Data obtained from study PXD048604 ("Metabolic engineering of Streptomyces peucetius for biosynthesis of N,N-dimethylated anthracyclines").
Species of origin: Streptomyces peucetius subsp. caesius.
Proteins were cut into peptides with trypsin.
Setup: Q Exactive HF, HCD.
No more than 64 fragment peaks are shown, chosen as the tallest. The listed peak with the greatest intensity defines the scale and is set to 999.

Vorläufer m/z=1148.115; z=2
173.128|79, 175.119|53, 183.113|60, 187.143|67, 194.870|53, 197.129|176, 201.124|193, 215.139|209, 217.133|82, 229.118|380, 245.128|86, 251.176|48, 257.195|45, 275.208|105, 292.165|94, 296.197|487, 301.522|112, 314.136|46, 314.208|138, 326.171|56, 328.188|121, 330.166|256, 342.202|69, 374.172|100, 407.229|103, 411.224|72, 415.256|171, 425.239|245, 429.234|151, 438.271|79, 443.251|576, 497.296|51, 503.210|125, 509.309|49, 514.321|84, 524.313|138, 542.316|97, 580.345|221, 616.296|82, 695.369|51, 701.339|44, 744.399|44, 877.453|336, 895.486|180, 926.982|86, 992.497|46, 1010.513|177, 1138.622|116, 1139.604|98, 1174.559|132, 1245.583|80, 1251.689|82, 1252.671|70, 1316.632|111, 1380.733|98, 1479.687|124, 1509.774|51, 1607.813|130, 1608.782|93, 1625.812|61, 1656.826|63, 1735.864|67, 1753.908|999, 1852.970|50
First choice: LTVEVPFEELKDSLDAAYKK, probability 99%
Modifications: none
Formula: C105H167N23O34
Calculated mass: 2294.2046 Da
Share of listed intensity explained: 83%
Bonds covered: 16 of 19
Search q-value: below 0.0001
Residues whose order the peaks leave open: L1-T2, S13-L14
Fragment ions:
173.128,int TV-28
183.113,int TV-18
187.143,a2
197.129,b2-18
201.124,int TV
215.139,b2
217.133,int PF-28
229.118,int VE
245.128,int PF
257.195,y2-18
275.208,y2
292.165,int YK
296.197,b3-18
314.208,b3
326.171,int EVP
328.188,int VEV
330.166,int TVE
374.172,int PFE
415.256,a4
425.239,b4-18
429.234,int TVEV
438.271,y3
443.251,b4
503.210,int PFEE
509.309,y4
514.321,a5
524.313,b5-18
542.316,b5
580.345,y5
616.296,int PFEEL
695.369,y6
877.453,y15^2
895.486,y8
926.982,y16^2
992.497,y9-18
1010.513,y9
1138.622,y10
1139.604,precursor-17^2
1251.689,y11
1380.733,y12
1509.774,y13
1656.826,y14
1735.864,y15-18
1753.908,y15
1852.970,y16